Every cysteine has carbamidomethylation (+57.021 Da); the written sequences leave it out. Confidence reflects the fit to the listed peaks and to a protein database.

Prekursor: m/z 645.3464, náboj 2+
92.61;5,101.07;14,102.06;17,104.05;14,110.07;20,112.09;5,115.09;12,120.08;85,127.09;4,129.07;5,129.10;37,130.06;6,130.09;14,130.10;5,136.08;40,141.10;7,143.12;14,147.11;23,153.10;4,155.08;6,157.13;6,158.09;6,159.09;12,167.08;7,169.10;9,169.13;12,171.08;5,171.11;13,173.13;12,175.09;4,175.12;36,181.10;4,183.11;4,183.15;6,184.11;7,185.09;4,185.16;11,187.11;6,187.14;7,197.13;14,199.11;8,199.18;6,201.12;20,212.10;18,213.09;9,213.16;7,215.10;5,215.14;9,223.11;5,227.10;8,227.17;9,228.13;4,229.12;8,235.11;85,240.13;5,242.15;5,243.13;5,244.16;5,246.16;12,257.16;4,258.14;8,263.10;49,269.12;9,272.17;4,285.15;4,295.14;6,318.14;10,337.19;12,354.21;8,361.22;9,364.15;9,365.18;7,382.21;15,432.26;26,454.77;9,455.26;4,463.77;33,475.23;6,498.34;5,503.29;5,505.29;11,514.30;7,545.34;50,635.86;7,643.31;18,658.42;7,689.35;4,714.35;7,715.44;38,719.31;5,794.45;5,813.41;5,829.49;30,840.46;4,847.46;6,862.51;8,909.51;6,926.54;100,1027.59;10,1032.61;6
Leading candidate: DFTPNGIIASVR (very high)
Calculated monoisotopic mass: 1288.6776 Da | Bond coverage: 9 of 11 | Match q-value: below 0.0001 | Precursor neutral mass: 1288.678 Da
Interpreted peaks:
175.12,y1 +R
361.22,y3 +SV
432.26,y4 +A
545.34,y5 +I
658.42,y6 +I
715.44,y7 +G
829.49,y8 +N
926.54,y9 +P
463.77,y9++
1027.59,y10 +T
514.30,y10++
263.10,b2 +DF
364.15,b3 +T
158.09,y1-NH3
257.16,y2-NH3
909.51,y9-NH3
454.77,y9-H2O++
455.26,y9-NH3++
505.29,y10-H2O++
235.11,a2
143.12,int(GI-CO)
169.10,int(SV-H2O)
171.11,int(GI)
181.10,int(TP-H2O)
184.11,int(PN-CO)
187.11,int(SV)
199.11,int(TP)
199.18,int(II-CO)
212.10,int(PN)
227.17,int(II)
240.13,int(ASV-H2O)
258.14,int(ASV)
269.12,int(PNG)
285.15,int(NGI)
382.21,int(PNGI)
112.09,immonium R-NH3
120.08,immonium F

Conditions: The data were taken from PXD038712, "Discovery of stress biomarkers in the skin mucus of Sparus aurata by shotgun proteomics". This sample is of Sparus aurata origin. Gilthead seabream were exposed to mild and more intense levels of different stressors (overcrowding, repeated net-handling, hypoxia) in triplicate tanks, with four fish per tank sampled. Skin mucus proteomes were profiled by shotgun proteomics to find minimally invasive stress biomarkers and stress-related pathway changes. Sample conditions: material: skin mucus; treatment: hypoxia. Proteins were cut into peptides with trypsin. Analysis was carried out on Q Exactive.